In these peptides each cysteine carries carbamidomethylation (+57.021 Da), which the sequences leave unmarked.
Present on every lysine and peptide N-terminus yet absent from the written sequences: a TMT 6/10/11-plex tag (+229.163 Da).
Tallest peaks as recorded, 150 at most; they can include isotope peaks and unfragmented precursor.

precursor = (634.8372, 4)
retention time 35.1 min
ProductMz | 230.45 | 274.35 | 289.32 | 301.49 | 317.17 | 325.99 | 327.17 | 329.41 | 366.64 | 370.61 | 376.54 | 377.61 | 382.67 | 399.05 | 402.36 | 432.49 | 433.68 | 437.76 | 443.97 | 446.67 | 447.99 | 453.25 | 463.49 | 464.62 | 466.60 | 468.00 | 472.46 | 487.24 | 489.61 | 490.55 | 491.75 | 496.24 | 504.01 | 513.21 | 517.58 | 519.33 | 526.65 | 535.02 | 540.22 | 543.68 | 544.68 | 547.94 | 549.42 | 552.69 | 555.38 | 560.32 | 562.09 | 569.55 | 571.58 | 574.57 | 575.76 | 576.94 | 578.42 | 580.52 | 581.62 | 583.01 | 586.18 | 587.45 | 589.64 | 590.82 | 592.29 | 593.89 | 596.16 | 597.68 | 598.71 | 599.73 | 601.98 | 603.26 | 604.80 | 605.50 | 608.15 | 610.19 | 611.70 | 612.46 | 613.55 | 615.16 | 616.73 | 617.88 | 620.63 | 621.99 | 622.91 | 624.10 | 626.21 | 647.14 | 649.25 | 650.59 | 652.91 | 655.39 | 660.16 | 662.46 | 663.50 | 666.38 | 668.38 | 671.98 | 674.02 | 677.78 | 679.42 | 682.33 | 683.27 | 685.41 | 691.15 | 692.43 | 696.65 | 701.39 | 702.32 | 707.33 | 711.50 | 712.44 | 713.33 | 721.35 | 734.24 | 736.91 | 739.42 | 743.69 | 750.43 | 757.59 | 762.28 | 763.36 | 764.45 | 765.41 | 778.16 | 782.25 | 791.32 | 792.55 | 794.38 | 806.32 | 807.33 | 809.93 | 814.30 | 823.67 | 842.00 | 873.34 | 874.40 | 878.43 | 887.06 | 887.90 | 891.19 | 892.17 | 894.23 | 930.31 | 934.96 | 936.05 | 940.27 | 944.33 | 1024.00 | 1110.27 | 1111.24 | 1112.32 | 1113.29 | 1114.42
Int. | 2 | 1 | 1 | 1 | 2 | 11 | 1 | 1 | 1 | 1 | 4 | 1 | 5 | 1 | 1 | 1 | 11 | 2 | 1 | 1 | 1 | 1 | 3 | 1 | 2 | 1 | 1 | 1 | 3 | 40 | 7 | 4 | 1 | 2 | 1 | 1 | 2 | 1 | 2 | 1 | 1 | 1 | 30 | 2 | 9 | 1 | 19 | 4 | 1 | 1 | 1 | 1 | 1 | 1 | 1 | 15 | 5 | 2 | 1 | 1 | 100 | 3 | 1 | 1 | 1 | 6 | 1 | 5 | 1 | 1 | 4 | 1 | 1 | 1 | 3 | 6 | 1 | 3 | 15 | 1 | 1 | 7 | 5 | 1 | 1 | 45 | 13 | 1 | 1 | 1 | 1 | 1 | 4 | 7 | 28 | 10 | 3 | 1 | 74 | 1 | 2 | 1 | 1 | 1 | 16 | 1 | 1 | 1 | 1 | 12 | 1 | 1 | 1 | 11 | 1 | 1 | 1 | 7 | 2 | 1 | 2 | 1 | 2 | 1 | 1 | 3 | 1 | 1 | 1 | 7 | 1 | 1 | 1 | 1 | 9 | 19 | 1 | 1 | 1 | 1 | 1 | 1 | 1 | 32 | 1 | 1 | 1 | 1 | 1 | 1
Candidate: VHSGEKPYECQLCGGK (confidence 98%)
PTMs: only the fixed ones | Formula: C101[13C]12H181N26[15N]3O32S2 | Matched intensity: 52% | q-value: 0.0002 | Source protein: Hypermethylated in cancer 2 protein (HIC2, Q96JB3) | Position in protein: 582-597 | Organism: Homo sapiens
Fragment matches: y4^2 = 325.99 | y1 = 376.54 | y1 M+1 = 377.61 | y2 = 433.68 | y3 = 490.55 | y7^2 = 526.65 | b11^3 = 592.29 | y4 = 650.59 | b13^3 = 683.27 | b14^3 = 702.32 | b9^2 = 743.69 | b10^2 = 823.67 | b11^2 = 887.90 | b12^2 = 944.33

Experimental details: Biological source: Homo sapiens. Recorded for this sample: run type: fraction series; material: hiPSC-derived pancreatic endocrine cells and adult pancreatic islets (mixed in TMT pool); extract: basic pH reversed-phase peptide fraction. Proteins were subjected to digestion with trypsin. The spectra come from Orbitrap Fusion, and fragmentation was by CID. Low-resolution MS/MS; allow 0.5 m/z on fragment masses.